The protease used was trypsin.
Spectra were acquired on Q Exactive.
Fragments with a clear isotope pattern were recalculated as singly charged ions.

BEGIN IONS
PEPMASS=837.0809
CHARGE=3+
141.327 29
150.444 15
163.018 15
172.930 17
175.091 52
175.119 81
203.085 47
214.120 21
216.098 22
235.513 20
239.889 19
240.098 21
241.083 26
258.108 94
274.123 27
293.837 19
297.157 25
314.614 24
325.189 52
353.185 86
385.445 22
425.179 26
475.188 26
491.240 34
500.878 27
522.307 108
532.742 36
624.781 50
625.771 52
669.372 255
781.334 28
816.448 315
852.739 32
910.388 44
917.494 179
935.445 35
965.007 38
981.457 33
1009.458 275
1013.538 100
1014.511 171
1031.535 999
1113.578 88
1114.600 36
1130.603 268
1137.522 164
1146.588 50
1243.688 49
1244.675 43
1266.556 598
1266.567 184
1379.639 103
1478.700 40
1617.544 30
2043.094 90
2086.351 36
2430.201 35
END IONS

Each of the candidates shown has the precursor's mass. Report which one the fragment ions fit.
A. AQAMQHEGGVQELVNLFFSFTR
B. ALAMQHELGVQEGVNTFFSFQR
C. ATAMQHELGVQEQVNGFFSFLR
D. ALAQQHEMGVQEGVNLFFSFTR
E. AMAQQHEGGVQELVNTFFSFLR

Final answer: E, AMAQQHEGGVQELVNTFFSFLR. Count the b and y ions that match: 11 for A, 1 for B, 4 for C, 6 for D and 16 for E.

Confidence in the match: 99%
Peak assignments:
m/z 175.091: a2
m/z 175.119: y1
m/z 203.085: b2
m/z 214.120: internal VN
m/z 216.098: internal NT
m/z 240.098: internal QE-H2O
m/z 258.108: internal QE
m/z 274.123: b3
m/z 522.307: y4
m/z 624.781: b12-H2O^2
m/z 669.372: y5
m/z 816.448: y6
m/z 910.388: b9
m/z 917.494: y7
m/z 981.457: a10
m/z 1009.458: b10
m/z 1013.538: y8-H2O
m/z 1014.511: y8-NH3
m/z 1031.535: y8
m/z 1113.578: y9-NH3
m/z 1130.603: y9
m/z 1137.522: b11
m/z 1243.688: y10
m/z 1266.556: b12
m/z 1379.639: b13
m/z 1478.700: b14